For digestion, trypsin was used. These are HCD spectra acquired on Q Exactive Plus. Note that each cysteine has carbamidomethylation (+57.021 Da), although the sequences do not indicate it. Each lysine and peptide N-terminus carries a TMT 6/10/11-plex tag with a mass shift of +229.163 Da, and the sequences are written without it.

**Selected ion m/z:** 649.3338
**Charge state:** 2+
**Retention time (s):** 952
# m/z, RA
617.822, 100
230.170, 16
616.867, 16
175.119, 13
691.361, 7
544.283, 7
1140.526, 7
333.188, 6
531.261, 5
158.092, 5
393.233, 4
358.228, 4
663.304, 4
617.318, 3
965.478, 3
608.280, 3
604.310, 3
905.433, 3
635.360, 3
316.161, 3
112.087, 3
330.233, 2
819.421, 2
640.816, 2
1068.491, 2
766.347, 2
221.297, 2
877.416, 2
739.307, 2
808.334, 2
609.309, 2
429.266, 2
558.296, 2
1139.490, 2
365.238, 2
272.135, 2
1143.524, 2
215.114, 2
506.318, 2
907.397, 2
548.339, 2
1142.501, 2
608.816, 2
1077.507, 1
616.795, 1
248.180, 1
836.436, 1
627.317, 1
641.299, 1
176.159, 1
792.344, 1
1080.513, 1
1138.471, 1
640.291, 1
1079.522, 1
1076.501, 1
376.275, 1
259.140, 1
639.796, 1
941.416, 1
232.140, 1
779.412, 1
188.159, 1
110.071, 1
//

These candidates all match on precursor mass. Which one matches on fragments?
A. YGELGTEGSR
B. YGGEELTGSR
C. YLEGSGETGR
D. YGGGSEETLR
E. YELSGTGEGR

Pick C, YLEGSGETGR. Matches among the b and y ions: 3 for A, 3 for B, 12 for C, 3 for D and 7 for E.

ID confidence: very strong
Fragment assignments: 230.170 [intact tag], 175.119 [y1], 333.188 [y3], 158.092 [y1-NH3], 393.233 [b1], 663.304 [y7], 965.478 [b7], 905.433 [y9], 635.360 [b3], 316.161 [y3-NH3], 112.087 [immonium R-NH3], 640.816 [parent-NH3(2+)], 365.238 [a1], 215.114 [y2-NH3], 506.318 [b2], 836.436 [b6], 792.344 [y8], 232.140 [y2], 779.412 [b5]
Another precursor seems to contribute: QAFDGAM(ox)GTR, 2+, precursor 649.82. Ions: 429.266 [b2], 608.280 [y6], 691.361 [b4], 819.421 [b6], 941.416 [y9]